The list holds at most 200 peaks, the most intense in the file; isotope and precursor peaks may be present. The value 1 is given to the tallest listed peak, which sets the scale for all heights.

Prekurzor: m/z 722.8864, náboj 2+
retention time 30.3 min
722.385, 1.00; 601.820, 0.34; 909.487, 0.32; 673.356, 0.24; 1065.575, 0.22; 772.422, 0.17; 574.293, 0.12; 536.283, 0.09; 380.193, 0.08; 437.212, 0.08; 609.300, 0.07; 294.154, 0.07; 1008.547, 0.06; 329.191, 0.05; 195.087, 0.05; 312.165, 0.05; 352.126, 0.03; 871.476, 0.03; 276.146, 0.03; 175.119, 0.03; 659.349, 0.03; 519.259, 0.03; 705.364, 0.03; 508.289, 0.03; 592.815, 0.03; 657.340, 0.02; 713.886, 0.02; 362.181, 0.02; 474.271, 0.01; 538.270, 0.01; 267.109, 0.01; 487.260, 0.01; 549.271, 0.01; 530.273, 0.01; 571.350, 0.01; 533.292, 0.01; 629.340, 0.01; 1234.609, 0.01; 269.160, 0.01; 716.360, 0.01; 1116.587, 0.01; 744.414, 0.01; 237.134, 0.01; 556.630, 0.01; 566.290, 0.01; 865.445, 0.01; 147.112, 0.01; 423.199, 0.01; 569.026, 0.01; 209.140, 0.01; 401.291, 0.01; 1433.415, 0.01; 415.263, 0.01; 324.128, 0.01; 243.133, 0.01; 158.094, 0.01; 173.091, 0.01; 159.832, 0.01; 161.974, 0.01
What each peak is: y1 (175.119), y3 (329.191), y5 (487.260), y6 (574.293), y7 (673.356), y9 (909.487), y10 (1008.547), y11 (1065.575), y11++ (533.292), y12++ (601.820), b2 (243.133), b3 (380.193), b4 (437.212), b5 (536.283), b8 (871.476), y1-NH3 (158.094), y3-NH3 (312.165), y12-H2O++ (592.815), y13-H2O++ (657.340), b3-H2O (362.181), a5 (508.289), internal-HG (195.087), internal-VH-CO (209.140), internal-VH (237.134), internal-EH (267.109), internal-HGV (294.154), internal-EHG (324.128), internal-EHGV (423.199)
Best hit: LEHGVHVVSGTPGR
Confidence: 99%
Also possible: nothing close
Modifications: none
Share of listed intensity explained: 55%
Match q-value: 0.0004
Measured neutral mass: 1443.758 Da
Residues whose order the peaks leave open: L1-E2, H6-V7, G10-T11, P12-G13

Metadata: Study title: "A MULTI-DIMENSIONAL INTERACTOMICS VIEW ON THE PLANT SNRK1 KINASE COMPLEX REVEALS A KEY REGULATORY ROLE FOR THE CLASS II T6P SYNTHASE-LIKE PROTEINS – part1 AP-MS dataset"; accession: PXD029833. The sample derives from Arabidopsis thaliana. The proteins had been digested by trypsin.